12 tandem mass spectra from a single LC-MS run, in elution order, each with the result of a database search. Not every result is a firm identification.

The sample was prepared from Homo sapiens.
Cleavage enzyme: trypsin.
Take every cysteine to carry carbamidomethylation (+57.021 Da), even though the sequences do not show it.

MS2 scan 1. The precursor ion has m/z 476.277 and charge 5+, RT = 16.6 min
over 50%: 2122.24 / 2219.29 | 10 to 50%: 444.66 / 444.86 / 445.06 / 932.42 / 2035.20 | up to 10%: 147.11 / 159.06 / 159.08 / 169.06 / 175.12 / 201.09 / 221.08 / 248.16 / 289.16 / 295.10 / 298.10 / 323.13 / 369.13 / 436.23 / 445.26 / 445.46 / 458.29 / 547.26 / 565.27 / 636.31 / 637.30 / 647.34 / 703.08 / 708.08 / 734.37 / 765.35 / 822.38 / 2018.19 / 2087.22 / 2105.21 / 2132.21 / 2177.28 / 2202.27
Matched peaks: 175.12 y1 +R; 2035.20 y18; 2122.24 y19 +S; 708.08 y19^3; 2219.29 y20 +P; 444.66 y20^5; 159.08 b2 +SA; 2018.19 y18-NH3; 2105.21 y19-NH3; 2202.27 y20-NH3; 444.86 y20^5 isotope; 445.06 y20^5 2nd isotope; 445.26 y20^5 3rd isotope
Ranking:
1. SAPSTGGVK[+42.0470]KPHRYRPGTVALR (unlikely)
2. SAPSTGGVKK[+42.0470]PHRYRPGTVALR (unlikely)
Measured neutral mass: 2376.349 Da

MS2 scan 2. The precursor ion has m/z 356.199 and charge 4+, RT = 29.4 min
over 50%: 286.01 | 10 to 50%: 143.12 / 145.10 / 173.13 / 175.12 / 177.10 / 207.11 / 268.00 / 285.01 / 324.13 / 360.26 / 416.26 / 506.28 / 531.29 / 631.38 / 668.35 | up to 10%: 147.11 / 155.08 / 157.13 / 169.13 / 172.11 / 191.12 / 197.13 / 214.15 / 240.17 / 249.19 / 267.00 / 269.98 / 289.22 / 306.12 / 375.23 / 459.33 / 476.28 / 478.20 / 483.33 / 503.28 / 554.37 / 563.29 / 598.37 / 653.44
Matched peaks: 147.11 y1 +K; 289.22 y2 +K[+14.0157]; 360.26 y3 +A; 459.33 y4 +V; 631.38 y6 +GD; 324.13 b3 +GEH; 478.20 b5 +PG; 306.12 b3-H2O
Ranking:
1. GEHPGLSIGDVAK[+14.0157]K (likely)
2. GEHPGLSIGDVAKK[+14.0157] (unlikely)
Measured neutral mass: 1420.767 Da

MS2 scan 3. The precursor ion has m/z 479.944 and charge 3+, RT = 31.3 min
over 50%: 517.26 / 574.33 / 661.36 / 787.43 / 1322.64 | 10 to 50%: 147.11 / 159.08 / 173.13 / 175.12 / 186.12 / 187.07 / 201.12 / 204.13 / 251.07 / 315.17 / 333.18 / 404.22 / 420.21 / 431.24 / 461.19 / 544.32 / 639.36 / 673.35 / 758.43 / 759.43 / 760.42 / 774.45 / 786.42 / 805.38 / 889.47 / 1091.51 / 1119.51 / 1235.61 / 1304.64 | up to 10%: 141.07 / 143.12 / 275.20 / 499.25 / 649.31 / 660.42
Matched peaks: 175.12 y1 +R; 431.24 y4 +ANA; 544.32 y5 +L; 660.42 b6-H2O
Ranking:
1. HLK[+14.0157]ALTSELANAR (unlikely)
Measured neutral mass: 1436.810 Da

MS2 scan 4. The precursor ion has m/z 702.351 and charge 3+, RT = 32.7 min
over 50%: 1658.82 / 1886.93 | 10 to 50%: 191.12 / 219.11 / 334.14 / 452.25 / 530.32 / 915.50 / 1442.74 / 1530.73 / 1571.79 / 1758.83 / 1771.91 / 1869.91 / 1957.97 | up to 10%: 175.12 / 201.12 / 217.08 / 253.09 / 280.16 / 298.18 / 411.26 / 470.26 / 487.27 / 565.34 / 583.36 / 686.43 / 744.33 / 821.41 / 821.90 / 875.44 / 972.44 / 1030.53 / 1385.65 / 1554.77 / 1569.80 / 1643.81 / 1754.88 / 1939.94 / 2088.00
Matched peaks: 686.43 y6; 915.50 y8 +ND; 1030.53 y9 +N[+0.9840]; 1442.74 y13; 1571.79 y14 +E; 1658.82 y15 +S; 1771.91 y16 +L; 1886.93 y17 +D; 1957.97 y18 +A; 219.11 b2 +FA; 334.14 b3 +D; 201.12 y2-NH3; 1554.77 y14-NH3; 821.41 y15-NH3^2; 1754.88 y16-NH3; 1939.94 y18-H2O; 191.12 a2; 217.08 internal SE
Ranking:
1. FADLSEAANRN[+0.9840]NDALRQAK (probable)
Backbone bonds with an ion: 9 of 18; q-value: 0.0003; From protein: Vimentin (VIM, P08670); Location: 295-313; Measured neutral mass: 2104.031 Da

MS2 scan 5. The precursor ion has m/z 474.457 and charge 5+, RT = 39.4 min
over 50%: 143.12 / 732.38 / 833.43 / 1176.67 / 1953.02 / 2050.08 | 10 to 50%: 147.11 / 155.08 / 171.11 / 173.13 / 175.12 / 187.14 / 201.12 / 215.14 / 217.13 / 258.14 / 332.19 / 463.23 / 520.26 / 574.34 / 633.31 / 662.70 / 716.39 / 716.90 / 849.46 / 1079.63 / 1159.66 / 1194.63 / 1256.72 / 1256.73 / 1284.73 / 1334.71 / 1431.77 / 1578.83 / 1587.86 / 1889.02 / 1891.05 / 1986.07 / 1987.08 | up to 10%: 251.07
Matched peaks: 147.11 y1 +K; 332.19 y3 +GQ; 463.23 y4 +M; 520.26 y5 +G; 1953.02 y18; 2050.08 y19 +P; 171.11 b2 +AV; 258.14 y2-NH3; 1889.02 y18-CH4SO; 1986.07 y19-CH4SO; 143.12 a2; 1987.08 y19-CH4SO isotope
Ranking:
1. AVFPSIVGRPRHQGVM[+15.9949]VGMGQK isolated at M+1 (likely)
2. AVFPSIVGRP[+15.9949]RHQGVMVGMGQK isolated at M+1 (unlikely)
Measured neutral mass: 2367.249 Da (M+1 peak)

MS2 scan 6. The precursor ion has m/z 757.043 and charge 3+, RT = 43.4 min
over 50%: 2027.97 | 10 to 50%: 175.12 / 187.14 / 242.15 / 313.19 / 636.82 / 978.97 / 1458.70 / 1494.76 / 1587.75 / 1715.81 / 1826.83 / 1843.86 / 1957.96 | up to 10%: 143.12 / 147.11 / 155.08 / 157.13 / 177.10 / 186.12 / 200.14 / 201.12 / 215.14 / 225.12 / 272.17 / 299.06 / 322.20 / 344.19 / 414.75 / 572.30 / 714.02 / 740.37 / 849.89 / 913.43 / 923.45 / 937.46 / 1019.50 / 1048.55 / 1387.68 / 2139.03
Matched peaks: 175.12 y1 +R; 414.75 y7^2; 572.30 y10^2 +AED; 636.82 y11^2 +E; 1387.68 y12 +D; 1458.70 y13 +A; 1587.75 y14 +Q[+0.9840]; 1715.81 y15 +Q; 1843.86 y16 +Q; 978.97 y17^2 +L; 2027.97 y18 +A; 242.15 b2 +IQ; 313.19 b3 +A; 849.89 y15-NH3^2; 1826.83 y16-NH3; 913.43 y16-H2O^2; 2139.03 y19-NH3; 225.12 b2-NH3
Ranking:
1. IQALQQQ[+0.9840]ADEAEDRAQGLQR (likely)
2. IQALQQ[+0.9840]QADEAEDRAQGLQR (unlikely)
3. IQALQ[+0.9840]QQADEAEDRAQGLQR (unlikely)
From protein: Tropomyosin alpha-4 chain (TPM4, P67936); Location: 14-33; Measured neutral mass: 2268.107 Da

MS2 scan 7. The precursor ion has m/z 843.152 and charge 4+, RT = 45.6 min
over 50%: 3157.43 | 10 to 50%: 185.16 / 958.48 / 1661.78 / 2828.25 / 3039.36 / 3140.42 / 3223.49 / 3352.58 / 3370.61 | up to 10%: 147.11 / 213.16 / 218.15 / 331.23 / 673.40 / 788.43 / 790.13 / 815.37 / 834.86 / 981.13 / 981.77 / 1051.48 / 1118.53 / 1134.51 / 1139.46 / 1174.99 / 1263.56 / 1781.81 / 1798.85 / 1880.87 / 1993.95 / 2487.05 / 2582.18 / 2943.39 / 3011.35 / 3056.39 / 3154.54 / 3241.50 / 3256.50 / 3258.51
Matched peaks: 147.11 y1 +K; 218.15 y2 +A; 331.23 y3 +L; 673.40 y6 +RAD; 788.43 y7 +D; 1134.51 y10 +CAD; 1263.56 y11 +E; 1661.78 y15; 1798.85 y16 +H; 1174.99 y20^2; 2828.25 y24; 981.13 y25^3 +L; 3056.39 y26 +D; 3157.43 y27 +T; 3256.50 y28 +V; 213.16 b2 +LV; 1880.87 b16; 1993.95 b17 +L; 1118.53 b19^2 +LE; 2582.18 b22 +CAD; 3039.36 b26; 1051.48 b27^3 +L; 3223.49 b28 +A; 1781.81 y16-NH3; 3140.42 y27-NH3; 185.16 a2
Ranking:
1. LVTDLTK[+14.0157]VHTECCHGDLLECADDRADLAK (likely)
2. LVTD[+14.0157]LTKVHTECCHGDLLECADDRADLAK (unlikely)
Measured neutral mass: 3368.579 Da

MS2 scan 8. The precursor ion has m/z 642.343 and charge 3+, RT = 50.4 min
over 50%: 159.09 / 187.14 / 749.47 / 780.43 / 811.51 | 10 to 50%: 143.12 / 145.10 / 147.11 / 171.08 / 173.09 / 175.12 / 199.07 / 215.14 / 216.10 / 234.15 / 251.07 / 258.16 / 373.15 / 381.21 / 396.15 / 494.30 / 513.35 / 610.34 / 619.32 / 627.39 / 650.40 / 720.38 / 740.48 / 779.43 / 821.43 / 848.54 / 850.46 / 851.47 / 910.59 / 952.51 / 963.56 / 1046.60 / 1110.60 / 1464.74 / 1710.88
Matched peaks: 147.11 y1 +K; 619.32 y5; 720.38 y6 +T; 821.43 y7 +T; 1464.74 y13; 1710.88 y15 +FV; 215.14 b2 +TL; 187.14 a2
Ranking:
1. TLFVK[+14.0157]GLSEDTTEETLK (unlikely)
Measured neutral mass: 1924.007 Da

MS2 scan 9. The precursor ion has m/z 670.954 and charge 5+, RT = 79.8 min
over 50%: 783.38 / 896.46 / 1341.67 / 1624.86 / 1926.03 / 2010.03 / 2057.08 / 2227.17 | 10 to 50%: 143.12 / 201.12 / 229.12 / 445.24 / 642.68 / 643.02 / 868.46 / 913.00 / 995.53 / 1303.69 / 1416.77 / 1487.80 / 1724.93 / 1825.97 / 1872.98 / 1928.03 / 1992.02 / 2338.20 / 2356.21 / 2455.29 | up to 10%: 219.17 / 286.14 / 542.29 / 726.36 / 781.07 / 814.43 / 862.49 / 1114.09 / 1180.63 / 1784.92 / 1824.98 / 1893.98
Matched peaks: 445.24 y5; 1303.69 y13; 1416.77 y14 +I; 1487.80 y15 +A; 1624.86 y16 +H; 542.29 y16^3; 1824.98 y18 +TV; 913.00 y18^2; 1926.03 y19 +T; 642.68 y19^3; 2057.08 y20 +M; 2227.17 y22 +GL; 1114.09 y22^2; 2356.21 y23 +E; 2455.29 y24 +V; 726.36 b6; 783.38 b7 +G; 896.46 b8 +I; 995.53 b9 +V; 2338.20 y23-H2O; 201.12 internal TV; 229.12 internal VE; 286.14 internal VEG
Ranking:
1. VIHDNFGIVEGLMTTVHAITATQK[+14.0157]TVDGPSGK (unlikely)
Measured neutral mass: 3349.734 Da

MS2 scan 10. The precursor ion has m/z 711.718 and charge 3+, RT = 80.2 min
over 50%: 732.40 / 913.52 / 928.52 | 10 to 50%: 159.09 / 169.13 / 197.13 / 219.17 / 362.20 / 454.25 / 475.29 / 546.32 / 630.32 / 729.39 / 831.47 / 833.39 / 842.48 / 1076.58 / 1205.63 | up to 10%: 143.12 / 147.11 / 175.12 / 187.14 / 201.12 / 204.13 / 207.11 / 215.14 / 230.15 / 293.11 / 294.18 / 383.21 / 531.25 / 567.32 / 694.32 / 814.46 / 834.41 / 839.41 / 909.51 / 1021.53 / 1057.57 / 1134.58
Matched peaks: none made
Ranking: no confident match
Measured neutral mass: 2132.132 Da

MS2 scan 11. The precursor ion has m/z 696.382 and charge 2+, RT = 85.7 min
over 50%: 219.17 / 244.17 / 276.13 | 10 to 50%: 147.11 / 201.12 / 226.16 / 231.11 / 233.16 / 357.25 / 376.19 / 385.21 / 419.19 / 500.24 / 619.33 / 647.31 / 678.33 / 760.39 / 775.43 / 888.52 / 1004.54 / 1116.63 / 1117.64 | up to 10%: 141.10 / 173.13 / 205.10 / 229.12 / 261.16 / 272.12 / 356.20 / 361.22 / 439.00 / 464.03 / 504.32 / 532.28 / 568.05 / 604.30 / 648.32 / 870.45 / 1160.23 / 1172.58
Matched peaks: 147.11 y1 +K; 244.17 y2 +P; 357.25 y3 +L; 504.32 y4 +F; 619.33 y5 +D; 775.43 y6 +K[+27.9949]; 888.52 y7 +L; 1116.63 y9 +LD; 276.13 b3 +AGF; 226.16 y2-H2O; 870.45 b8-H2O; 201.12 internal LD-CO; 205.10 internal GF; 229.12 internal LD; 233.16 internal FL-CO; 261.16 internal FL; 272.12 internal K[+27.9949]D; 376.19 internal FLD; 385.21 internal DLK[+27.9949]; 419.19 internal K[+27.9949]DF; 500.24 internal DLK[+27.9949]D; 532.28 internal LK[+27.9949]DF
Ranking:
1. AGFLDLK[+27.9949]DFLPK (probable)
Backbone bonds with an ion: 8 of 11; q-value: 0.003; From protein: Talin-1 (TLN1, Q9Y490); Location: 257-268; Measured neutral mass: 1390.749 Da

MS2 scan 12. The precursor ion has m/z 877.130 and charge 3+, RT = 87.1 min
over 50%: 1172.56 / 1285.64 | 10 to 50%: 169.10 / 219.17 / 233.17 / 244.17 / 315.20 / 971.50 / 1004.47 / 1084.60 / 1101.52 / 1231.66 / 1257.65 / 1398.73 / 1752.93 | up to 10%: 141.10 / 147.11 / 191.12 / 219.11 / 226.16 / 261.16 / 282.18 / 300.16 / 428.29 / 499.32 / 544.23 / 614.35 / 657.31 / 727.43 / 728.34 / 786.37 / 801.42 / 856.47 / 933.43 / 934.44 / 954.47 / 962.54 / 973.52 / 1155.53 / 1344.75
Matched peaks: 147.11 y1 +K; 244.17 y2 +P; 315.20 y3 +A; 428.29 y4 +I; 499.32 y5 +A; 614.35 y6 +D; 727.43 y7 +L; 856.47 y8 +E; 971.50 y9 +D; 1084.60 y10 +I; 1231.66 y11 +F; 1344.75 y12 +I; 219.11 b2 +AF; 933.43 b8; 1004.47 b9 +A; 1101.52 b10 +P; 1172.56 b11 +A; 1285.64 b12 +I; 1398.73 b13 +I; 226.16 y2-H2O; 954.47 y9-NH3; 1155.53 b11-NH3; 191.12 a2; 1257.65 a12; 141.10 internal AP-CO; 169.10 internal AP; 233.17 internal IF-CO; 261.16 internal IF; 282.18 internal PAI; 300.16 internal LDA
Ranking:
1. AFEEAEK[+14.0157]NAPAIIFIDELDAIAPK (possible)
2. AFEEAE[+14.0157]KNAPAIIFIDELDAIAPK (unlikely)
3. AFEE[+14.0157]AEKNAPAIIFIDELDAIAPK (unlikely)
4. AFE[+14.0157]EAEKNAPAIIFIDELDAIAPK (unlikely)
From protein: Transitional endoplasmic reticulum ATPase (VCP, P55072); Location: 289-312; Measured neutral mass: 2628.368 Da